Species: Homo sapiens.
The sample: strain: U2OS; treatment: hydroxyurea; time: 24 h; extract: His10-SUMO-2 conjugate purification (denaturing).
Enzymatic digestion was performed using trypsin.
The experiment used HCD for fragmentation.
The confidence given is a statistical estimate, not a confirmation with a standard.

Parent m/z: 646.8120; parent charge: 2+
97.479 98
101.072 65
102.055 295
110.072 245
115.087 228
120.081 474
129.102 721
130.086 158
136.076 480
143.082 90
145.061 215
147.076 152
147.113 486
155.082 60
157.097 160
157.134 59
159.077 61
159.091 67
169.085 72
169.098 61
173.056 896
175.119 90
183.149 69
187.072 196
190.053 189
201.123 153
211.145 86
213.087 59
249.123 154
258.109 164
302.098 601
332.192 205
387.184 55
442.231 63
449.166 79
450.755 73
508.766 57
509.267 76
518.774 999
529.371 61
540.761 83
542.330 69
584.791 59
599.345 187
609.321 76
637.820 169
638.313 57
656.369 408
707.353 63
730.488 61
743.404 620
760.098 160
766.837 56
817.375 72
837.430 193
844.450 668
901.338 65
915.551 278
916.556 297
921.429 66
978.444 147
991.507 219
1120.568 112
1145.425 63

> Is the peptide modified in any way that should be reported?
Yes. Present: carbamylation on the N-terminus.

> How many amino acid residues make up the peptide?
Residues: 12.

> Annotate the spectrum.
mz,ion
147.113,y1 +K
332.192,y3 +GQ
542.330,y5 +PL
599.345,y6 +G
656.369,y7 +G
743.404,y8 +S
844.450,y9 +T
991.507,y10 +F
1120.568,y11 +E
173.056,b1 +[+43.0058]-E
302.098,b2 +E
449.166,b3 +F
129.102,y1-H2O
130.086,y1-NH3
145.061,a1
155.082,int. GP
183.149,int. PL-CO
211.145,int. PL
249.123,int. FT
101.072,imm. Q
102.055,imm. E
120.081,imm. F

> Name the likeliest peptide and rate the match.
#1 [+43.0058]-EEFTSGGPLGQK, 99%

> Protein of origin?
Platelet-activating factor acetylhydrolase IB subunit beta (PAFAH1B1, P43034), residues 77 to 88.

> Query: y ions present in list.
y1, y3, y5, y6, y7, y8, y9, y10 and y11.